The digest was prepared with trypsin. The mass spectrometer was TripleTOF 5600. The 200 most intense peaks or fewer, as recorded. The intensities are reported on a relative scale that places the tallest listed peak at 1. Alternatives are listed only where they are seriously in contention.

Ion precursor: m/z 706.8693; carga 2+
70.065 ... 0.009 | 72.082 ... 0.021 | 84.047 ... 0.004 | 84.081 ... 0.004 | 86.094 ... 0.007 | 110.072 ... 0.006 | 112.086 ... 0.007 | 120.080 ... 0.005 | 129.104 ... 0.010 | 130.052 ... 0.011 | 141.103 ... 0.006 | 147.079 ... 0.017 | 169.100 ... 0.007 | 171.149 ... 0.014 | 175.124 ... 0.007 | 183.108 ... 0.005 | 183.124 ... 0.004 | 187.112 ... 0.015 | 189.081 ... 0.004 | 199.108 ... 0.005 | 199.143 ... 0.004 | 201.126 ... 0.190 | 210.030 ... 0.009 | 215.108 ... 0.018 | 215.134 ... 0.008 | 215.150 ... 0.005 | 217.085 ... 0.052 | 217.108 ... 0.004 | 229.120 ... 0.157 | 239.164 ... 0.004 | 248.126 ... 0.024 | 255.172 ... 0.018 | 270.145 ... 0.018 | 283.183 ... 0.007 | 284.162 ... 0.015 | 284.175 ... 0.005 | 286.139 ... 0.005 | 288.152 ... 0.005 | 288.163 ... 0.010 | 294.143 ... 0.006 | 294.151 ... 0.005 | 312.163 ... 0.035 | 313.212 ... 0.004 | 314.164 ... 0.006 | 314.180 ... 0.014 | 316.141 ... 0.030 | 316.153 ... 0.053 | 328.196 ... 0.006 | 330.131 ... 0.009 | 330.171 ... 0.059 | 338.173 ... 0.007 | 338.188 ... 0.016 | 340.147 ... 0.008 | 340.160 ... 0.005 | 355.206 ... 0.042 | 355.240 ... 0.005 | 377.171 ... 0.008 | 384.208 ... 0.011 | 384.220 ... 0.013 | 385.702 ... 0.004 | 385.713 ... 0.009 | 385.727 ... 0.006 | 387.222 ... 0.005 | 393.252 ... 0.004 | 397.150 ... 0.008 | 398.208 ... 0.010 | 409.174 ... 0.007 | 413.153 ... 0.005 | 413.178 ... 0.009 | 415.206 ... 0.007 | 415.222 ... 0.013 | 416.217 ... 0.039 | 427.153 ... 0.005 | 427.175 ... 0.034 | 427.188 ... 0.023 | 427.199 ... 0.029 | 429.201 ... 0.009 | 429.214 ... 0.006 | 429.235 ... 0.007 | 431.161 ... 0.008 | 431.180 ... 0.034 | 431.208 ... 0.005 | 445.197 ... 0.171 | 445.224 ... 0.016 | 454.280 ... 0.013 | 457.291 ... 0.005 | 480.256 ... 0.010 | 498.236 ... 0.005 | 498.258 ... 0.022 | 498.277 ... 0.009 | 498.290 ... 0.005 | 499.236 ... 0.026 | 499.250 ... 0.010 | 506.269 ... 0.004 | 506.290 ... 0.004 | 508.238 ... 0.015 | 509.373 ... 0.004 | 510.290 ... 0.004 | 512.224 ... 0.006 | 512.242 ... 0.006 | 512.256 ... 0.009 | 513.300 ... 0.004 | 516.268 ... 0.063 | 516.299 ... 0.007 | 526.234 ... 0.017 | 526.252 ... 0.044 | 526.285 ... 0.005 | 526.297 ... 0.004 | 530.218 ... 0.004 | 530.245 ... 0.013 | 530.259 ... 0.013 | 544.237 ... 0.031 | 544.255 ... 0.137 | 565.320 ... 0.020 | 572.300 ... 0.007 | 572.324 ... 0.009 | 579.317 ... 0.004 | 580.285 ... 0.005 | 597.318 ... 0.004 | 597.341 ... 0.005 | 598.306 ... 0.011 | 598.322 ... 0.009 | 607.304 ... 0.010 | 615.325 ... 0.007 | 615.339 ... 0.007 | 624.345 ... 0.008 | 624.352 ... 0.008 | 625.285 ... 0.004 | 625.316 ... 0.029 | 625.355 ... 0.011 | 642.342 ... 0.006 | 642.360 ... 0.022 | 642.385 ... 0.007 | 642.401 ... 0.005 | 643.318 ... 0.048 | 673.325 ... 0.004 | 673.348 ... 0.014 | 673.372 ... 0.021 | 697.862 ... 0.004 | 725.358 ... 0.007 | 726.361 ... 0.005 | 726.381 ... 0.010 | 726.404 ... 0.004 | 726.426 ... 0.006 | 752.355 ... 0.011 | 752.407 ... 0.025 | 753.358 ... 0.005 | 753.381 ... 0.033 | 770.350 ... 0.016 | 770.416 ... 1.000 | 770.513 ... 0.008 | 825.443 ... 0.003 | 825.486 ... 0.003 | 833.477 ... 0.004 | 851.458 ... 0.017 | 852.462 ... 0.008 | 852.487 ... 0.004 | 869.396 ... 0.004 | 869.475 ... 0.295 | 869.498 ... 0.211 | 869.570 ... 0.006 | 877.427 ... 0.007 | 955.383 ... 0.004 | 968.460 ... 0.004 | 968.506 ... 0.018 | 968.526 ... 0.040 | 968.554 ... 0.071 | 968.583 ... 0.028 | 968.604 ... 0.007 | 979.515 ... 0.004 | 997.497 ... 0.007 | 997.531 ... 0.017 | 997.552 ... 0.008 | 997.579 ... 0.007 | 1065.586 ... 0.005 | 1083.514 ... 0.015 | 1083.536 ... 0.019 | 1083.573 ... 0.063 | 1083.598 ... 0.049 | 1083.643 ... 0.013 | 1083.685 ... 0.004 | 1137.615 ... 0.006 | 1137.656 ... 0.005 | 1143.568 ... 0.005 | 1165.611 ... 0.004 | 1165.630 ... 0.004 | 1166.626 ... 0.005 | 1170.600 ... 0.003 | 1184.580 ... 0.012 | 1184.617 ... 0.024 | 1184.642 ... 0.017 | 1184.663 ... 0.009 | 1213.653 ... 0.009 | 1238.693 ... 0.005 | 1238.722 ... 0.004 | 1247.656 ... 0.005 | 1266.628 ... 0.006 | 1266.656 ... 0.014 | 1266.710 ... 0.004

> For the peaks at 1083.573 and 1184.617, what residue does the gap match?
Subtraction gives 101.044, which matches the residue mass of threonine (T) (101.048).

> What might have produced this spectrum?
DLTDVVPTRPATQ [99%]

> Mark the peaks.
| m/z | ion |
|---|---|
| 70.065 | imm P |
| 72.082 | imm V |
| 86.094 | imm L/I |
| 112.086 | imm R-NH3 |
| 130.052 | y1-NH3 |
| 147.079 | y1 |
| 171.149 | internal VV-CO |
| 199.108 | internal PT |
| 199.143 | internal VV |
| 201.126 | a2 |
| 229.120 | b2 |
| 248.126 | y2 |
| 270.145 | internal PAT |
| 316.153 | internal TDV |
| 330.171 | b3 |
| 385.713 | y7^2 |
| 398.208 | y4-H2O |
| 415.222 | internal TDVV |
| 416.217 | y4 |
| 427.188 | b4-H2O |
| 429.235 | internal LTDV |
| 445.197 | b4 |
| 454.280 | internal VPTR |
| 516.268 | a5 |
| 526.252 | b5-H2O |
| 544.255 | b5 |
| 572.324 | y5 |
| 615.339 | a6 |
| 624.345 | internal PTRPAT |
| 625.316 | b6-H2O |
| 643.318 | b6 |
| 673.372 | y6 |
| 697.862 | precursor-H2O^2 |
| 752.407 | y7-H2O |
| 753.381 | y7-NH3 |
| 770.416 | y7 |
| 851.458 | y8-H2O |
| 852.462 | y8-H2O iso1 |
| 869.475 | y8 |
| 968.554 | y9 |
| 979.515 | b9-H2O |
| 997.531 | b9 |
| 1065.586 | y10-H2O |
| 1083.573 | y10 |
| 1165.630 | b11 |
| 1166.626 | y11-H2O |
| 1184.617 | y11 |
| 1266.656 | b12 |

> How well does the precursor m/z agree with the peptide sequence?
Calculated m/z 706.8726 implies an error of -4.7 ppm.

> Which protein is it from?
Sulfurtransferase (SGL43_05731, A0ABM9H4W5), residues 122 to 134 (shared; other genes: 1).

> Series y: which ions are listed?
y1, y2, y4, y5, y6, y7, y8, y9, y10 and y11.